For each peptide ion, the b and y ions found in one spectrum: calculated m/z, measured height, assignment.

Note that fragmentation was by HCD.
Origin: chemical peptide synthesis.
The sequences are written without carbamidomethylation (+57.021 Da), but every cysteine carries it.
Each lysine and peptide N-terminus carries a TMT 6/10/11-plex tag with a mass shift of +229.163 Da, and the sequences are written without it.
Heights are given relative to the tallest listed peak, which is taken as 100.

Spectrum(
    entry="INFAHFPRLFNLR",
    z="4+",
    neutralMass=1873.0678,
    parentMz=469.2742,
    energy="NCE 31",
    peaks=[
    (175.119, 8, "y1"),
    (288.203, 2, "y2"),
    (343.254, 8, "b1"),
    (400.565, 27, "y9+++"),
    (402.246, 3, "y3"),
    (404.900, 1, "b8+++"),
    (406.734, 12, "b5++"),
    (409.753, 1, "y6++"),
    (424.244, 3, "y10+++"),
    (457.297, 51, "b2"),
    (458.280, 45, "y7++"),
    (473.267, 2, "y11+++"),
    (480.269, 2, "b6++"),
    (511.281, 1, "y12+++"),
    (529.631, 2, "b11+++"),
    (531.814, 60, "y8++"),
    (549.314, 4, "y4"),
    (600.343, 100, "y9++"),
    (604.366, 44, "b3"),
    (635.862, 17, "y10++"),
    (662.398, 4, "y5"),
    (675.403, 33, "b4"),
    (709.396, 4, "y11++"),
    (766.418, 4, "y12++"),
    (793.943, 1, "b11++"),
    (812.462, 1, "b5")
]
)

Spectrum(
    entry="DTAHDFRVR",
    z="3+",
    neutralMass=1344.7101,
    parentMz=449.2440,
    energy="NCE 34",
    peaks=[
    (175.119, 12, "y1"),
    (274.187, 3, "y2"),
    (289.182, 100, "y4++"),
    (327.674, 3, "b4++"),
    (345.197, 5, "b1"),
    (346.696, 2, "y5++"),
    (385.188, 5, "b5++"),
    (415.225, 3, "y6++"),
    (446.245, 5, "b2"),
    (450.744, 1, "y7++"),
    (501.267, 8, "y8++"),
    (517.282, 12, "b3"),
    (536.772, 5, "b7++"),
    (577.357, 2, "y4"),
    (586.307, 3, "b8++"),
    (654.341, 3, "b4"),
    (692.384, 2, "y5"),
    (769.368, 24, "b5")
]
)

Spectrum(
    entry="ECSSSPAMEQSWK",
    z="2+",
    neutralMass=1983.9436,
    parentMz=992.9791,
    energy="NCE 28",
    peaks=[
    (359.213, 40, "b1"),
    (376.276, 100, "y1"),
    (519.243, 30, "b2"),
    (562.355, 50, "y2"),
    (606.275, 20, "b3"),
    (649.387, 40, "y3"),
    (693.307, 40, "b4"),
    (777.446, 40, "y4"),
    (780.340, 90, "b5"),
    (906.488, 40, "y5"),
    (948.429, 40, "b7"),
    (1037.529, 30, "y6"),
    (1079.470, 20, "b8"),
    (1205.619, 70, "y8"),
    (1208.512, 30, "b9"),
    (1292.651, 20, "y9"),
    (1336.571, 10, "b10"),
    (1423.603, 10, "b11"),
    (1609.682, 10, "b12")
]
)

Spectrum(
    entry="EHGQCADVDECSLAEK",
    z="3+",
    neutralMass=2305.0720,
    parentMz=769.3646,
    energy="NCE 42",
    peaks=[
    (248.639, 9, "b2++"),
    (277.150, 7, "b3++"),
    (341.180, 41, "b4++"),
    (359.213, 29, "b1"),
    (376.276, 57, "y1"),
    (421.195, 34, "b5++"),
    (456.713, 12, "b6++"),
    (496.272, 37, "b2"),
    (505.318, 39, "y2"),
    (514.227, 100, "b7++"),
    (553.293, 32, "b3"),
    (563.761, 4, "b8++"),
    (576.355, 62, "y3"),
    (621.275, 19, "b9++"),
    (681.352, 41, "b4"),
    (685.796, 2, "b10++"),
    (689.440, 17, "y4"),
    (776.472, 18, "y5"),
    (841.382, 8, "b5"),
    (936.502, 8, "y6"),
    (1027.446, 24, "b7"),
    (1126.515, 2, "b8"),
    (1180.572, 2, "y8"),
    (1241.542, 7, "b9")
]
)

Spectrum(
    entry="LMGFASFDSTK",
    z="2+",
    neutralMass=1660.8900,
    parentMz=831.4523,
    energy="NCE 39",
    peaks=[
    (343.254, 99, "b1"),
    (376.276, 49, "y1"),
    (474.295, 47, "b2"),
    (477.323, 23, "y2"),
    (531.316, 44, "b3"),
    (564.355, 100, "y3"),
    (678.385, 44, "b4"),
    (679.382, 30, "y4"),
    (749.422, 31, "b5"),
    (826.451, 16, "y5"),
    (836.454, 20, "b6"),
    (913.483, 25, "y6"),
    (983.522, 5, "b7"),
    (984.520, 20, "y7"),
    (1098.549, 35, "b8"),
    (1131.588, 7, "y8"),
    (1185.581, 6, "b9"),
    (1188.610, 17, "y9"),
    (1286.629, 3, "b10"),
    (1319.650, 17, "y10")
]
)

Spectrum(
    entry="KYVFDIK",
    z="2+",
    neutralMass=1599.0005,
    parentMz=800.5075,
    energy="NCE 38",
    peaks=[
    (376.276, 100, "y1"),
    (489.360, 71, "y2"),
    (556.331, 13, "b5++"),
    (587.428, 21, "b1"),
    (604.387, 6, "y3"),
    (750.491, 12, "b2"),
    (751.455, 9, "y4"),
    (849.560, 12, "b3"),
    (850.524, 5, "y5"),
    (996.628, 6, "b4"),
    (1013.587, 9, "y6"),
    (1111.655, 36, "b5"),
    (1224.739, 5, "b6")
]
)

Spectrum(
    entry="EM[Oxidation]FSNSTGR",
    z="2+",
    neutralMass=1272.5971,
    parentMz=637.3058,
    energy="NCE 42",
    peaks=[
    (175.119, 82, "y1"),
    (232.140, 32, "y2"),
    (333.188, 18, "y3"),
    (359.213, 100, "b1"),
    (420.220, 14, "y4"),
    (506.248, 17, "b2"),
    (534.263, 29, "y5"),
    (621.295, 30, "y6"),
    (653.317, 9, "b3"),
    (740.349, 7, "b4"),
    (768.363, 30, "y7")
]
)

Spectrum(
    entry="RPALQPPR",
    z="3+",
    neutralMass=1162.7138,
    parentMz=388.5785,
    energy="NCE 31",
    peaks=[
    (175.119, 34, "y1"),
    (185.116, 9, "y3++"),
    (193.639, 13, "b1++"),
    (272.172, 9, "y2"),
    (277.684, 5, "b3++"),
    (334.226, 15, "b4++"),
    (369.224, 70, "y3"),
    (386.271, 3, "b1"),
    (389.732, 12, "y7++"),
    (398.256, 100, "b5++"),
    (446.782, 13, "b6++"),
    (495.308, 5, "b7++"),
    (497.283, 20, "y4"),
    (610.367, 9, "y5"),
    (667.445, 5, "b4"),
    (681.404, 3, "y6"),
    (778.457, 24, "y7"),
    (795.504, 8, "b5")
]
)

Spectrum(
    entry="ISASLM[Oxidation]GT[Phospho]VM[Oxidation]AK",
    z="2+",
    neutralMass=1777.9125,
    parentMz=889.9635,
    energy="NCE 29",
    peaks=[
    (343.254, 100, "b1"),
    (376.276, 76, "y1"),
    (430.286, 35, "b2"),
    (447.313, 48, "y2"),
    (501.323, 49, "b3"),
    (588.355, 43, "b4"),
    (594.348, 51, "y3"),
    (693.417, 69, "y4"),
    (701.440, 44, "b5"),
    (848.475, 36, "b6"),
    (905.496, 7, "b7"),
    (931.452, 10, "y6"),
    (1078.488, 7, "y7"),
    (1332.614, 8, "b10"),
    (1403.651, 6, "b11"),
    (1436.673, 12, "y11")
]
)

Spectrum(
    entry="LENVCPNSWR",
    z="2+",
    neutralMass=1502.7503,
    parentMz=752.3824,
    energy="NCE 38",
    peaks=[
    (175.119, 84, "y1"),
    (343.254, 100, "b1"),
    (361.198, 22, "y2"),
    (448.230, 13, "y3"),
    (472.297, 57, "b2"),
    (562.273, 3, "y4"),
    (586.340, 78, "b3"),
    (659.326, 35, "y5"),
    (685.408, 62, "b4"),
    (819.357, 22, "y6"),
    (845.439, 58, "b5"),
    (918.425, 11, "y7"),
    (942.492, 1, "b6"),
    (1032.468, 28, "y8"),
    (1056.535, 9, "b7"),
    (1143.567, 9, "b8"),
    (1161.511, 27, "y9")
]
)